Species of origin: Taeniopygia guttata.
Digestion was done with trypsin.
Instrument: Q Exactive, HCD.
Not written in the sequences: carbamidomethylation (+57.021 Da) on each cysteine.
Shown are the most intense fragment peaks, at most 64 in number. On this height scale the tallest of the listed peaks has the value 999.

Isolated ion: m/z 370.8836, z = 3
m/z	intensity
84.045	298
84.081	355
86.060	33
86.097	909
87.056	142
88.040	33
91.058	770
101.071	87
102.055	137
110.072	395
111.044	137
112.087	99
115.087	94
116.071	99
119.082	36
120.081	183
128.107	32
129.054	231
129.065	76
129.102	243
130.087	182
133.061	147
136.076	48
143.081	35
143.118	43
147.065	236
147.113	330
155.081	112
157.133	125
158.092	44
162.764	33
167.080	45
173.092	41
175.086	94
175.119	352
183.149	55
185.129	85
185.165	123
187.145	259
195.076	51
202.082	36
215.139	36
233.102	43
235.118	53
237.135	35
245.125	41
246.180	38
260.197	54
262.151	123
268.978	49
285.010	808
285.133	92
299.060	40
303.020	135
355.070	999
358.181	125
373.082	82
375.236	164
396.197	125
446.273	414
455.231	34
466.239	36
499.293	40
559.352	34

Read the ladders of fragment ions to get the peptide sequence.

Precursor m/z 370.8836, charge 3+, neutral mass 1109.629 Da.

From a start of water plus a proton (19.018), the y ions read from the C-terminal end:
y1 175.119: +156.101 = R
y2 262.151: +87.032 = S
y3 375.236: +113.085 = L/I
y4 446.273: +71.037 = A
y5 559.352: +113.079 = L/I
Spacing between the final y ion and MH+: 551.28 = a gap (residues unknown)

b series, N-terminal end first, starting from the mass of a proton (1.007):
b2 202.082: +201.075 = a gap that may be N + S (this step gives no order)
b3 358.181: +156.099 = R
b4 455.231: +97.050 = P

Joining the ladders at b 455.231 and y 559.352: 97.06 = P

Reading, N- to C-terminus: [201.075 Da]RPPLALSR (unresolved stretches are given as masses). Each L may be isoleucine.

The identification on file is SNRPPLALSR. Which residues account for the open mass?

- SN: calculated 201.075, observed 201.075
Its calculated mass is 1109.631 Da, and the precursor gives 1109.629.

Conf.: confident
Marked peaks: 86.10 immonium L/I, 87.06 immonium N, 112.09 immonium R-NH3, 158.09 y1-NH3, 175.12 y1, 202.08 b2, 245.13 y2-NH3, 262.15 y2, 358.18 b3, 375.24 y3, 446.27 y4, 455.23 b4, 559.35 y5